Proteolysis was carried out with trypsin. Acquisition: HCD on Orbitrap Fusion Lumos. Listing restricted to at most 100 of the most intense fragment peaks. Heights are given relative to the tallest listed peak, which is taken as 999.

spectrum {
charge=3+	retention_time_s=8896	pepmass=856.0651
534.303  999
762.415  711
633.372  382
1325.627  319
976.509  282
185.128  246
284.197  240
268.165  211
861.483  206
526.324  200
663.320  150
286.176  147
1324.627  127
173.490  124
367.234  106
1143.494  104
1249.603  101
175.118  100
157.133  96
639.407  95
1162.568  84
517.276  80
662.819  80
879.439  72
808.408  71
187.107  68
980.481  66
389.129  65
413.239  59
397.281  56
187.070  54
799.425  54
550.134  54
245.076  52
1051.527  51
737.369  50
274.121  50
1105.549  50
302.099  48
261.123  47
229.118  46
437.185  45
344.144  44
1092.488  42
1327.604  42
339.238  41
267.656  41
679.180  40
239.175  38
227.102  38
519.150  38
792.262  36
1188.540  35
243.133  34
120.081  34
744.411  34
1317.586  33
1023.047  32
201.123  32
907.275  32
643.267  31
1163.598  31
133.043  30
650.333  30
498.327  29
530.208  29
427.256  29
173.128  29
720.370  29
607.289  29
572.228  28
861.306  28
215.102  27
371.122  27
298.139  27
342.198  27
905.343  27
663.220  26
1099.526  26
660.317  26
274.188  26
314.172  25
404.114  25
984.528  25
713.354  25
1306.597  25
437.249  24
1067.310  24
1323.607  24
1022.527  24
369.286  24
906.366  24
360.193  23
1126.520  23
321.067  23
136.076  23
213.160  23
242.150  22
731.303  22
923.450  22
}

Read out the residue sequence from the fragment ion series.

The neutral mass is 2565.173 Da for the 3+ precursor at m/z 856.0651.

y ions, from the C-terminus, starting at water plus a proton (19.018):
y1 175.118: +156.100 = R
y2 274.188: +99.070 = V
y3 437.249: +163.061 = Y
y4 534.303: +97.054 = P
y5 633.372: +99.069 = V
y6 762.415: +129.043 = E
y7 861.483: +99.068 = V
y8 976.509: +115.026 = D
y9 1105.549: +129.040 = E
y10 1162.568: +57.019 = G
y11 1249.603: +87.035 = S
Gap between the last y ion and the whole peptide (MH+): 1316.58 = a gap, not read here

The b series is read from the N-terminus and starts from a proton (1.007):
b2 185.128: +184.121 = a mass that would fit A + L/I
b3 284.197: +99.069 = V
b4 397.281: +113.084 = L/I
b5 526.324: +129.043 = E
b6 639.407: +113.083 = L/I
b(n) 1188.540: +549.133 = a gap, not read here
b(n) 1317.586: +129.046 = E

Putting the steps together: <gap 184.121>VLEL<gap 549.133>ESGEDVEVPYVR. This is not a full sequence. L = Leu or Ile.

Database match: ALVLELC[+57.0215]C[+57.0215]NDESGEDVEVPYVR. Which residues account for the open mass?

184.121: AL, 184.121 by calculation
549.133: C[+57.0215]C[+57.0215]ND, 549.131 by calculation
Whole peptide: calculated 2565.173 Da, measured 2565.173.

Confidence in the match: almost certain, 99%
Explained peaks:
175.118	y1
274.188	y2
437.249	y3
534.303	y4
267.656	y4++
633.372	y5
762.415	y6
861.483	y7
976.509	y8
1105.549	y9
1162.568	y10
1249.603	y11
185.128	b2
284.197	b3
397.281	b4
526.324	b5
639.407	b6
1188.540	b10
1317.586	b11
517.276	y4-NH3
744.411	y6-H2O
157.133	a2
369.286	a4
498.327	a5
187.070	int(GE)
187.107	int(DV-CO)
201.123	int(VE-CO)
213.160	int(LV)
215.102	int(DV)
229.118	int(VE)
243.133	int(LE)
245.076	int(DE)
261.123	int(PY)
274.121	int(LC[+57.0215])
302.099	int(GED)
321.067	int(C[+57.0215]C[+57.0215])
344.144	int(EDV)
360.193	int(VPY)
389.129	int(DESG)
519.150	int(C[+57.0215]NDE)
550.134	int(C[+57.0215]C[+57.0215]ND)
133.043	imm. C(cam)
136.076	imm. Y